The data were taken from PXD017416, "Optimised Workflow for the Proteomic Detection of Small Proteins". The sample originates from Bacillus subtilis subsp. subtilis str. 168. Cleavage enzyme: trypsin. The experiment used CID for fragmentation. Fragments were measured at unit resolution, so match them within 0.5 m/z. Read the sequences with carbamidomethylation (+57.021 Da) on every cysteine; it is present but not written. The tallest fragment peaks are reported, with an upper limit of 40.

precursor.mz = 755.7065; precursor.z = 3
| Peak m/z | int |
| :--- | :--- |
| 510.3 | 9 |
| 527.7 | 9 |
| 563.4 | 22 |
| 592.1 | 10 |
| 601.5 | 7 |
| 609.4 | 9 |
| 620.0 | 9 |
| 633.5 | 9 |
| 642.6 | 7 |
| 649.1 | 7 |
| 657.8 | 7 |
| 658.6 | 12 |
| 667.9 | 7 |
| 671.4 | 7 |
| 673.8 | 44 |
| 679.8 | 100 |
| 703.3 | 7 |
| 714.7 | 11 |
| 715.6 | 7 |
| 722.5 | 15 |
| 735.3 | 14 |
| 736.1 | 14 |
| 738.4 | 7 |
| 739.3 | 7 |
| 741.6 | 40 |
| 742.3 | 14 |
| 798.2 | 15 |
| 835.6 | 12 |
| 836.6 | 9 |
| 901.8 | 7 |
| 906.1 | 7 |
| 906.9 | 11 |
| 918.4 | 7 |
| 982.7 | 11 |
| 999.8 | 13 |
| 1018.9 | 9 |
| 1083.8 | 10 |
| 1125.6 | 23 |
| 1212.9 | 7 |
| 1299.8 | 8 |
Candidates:
1. (+43.01)-ADPKTDGTHSETFIIVSFEK - 80%
2. something else - 20%
Observed mass: 2264.098 Da
Identified fragments: 510.3 -> y4; 527.7 -> b10++; 592.1 -> b11++; 609.4 -> y5; 633.5 -> b12-H2O++; 642.6 -> b12++; 671.4 -> b6; 679.8 -> y18+++; 722.5 -> y6; 798.2 -> y14++; 835.6 -> y7; 906.1 -> y16++; 982.7 -> y8; 1018.9 -> y18++; 1083.8 -> y9; 1212.9 -> y10; 1299.8 -> y11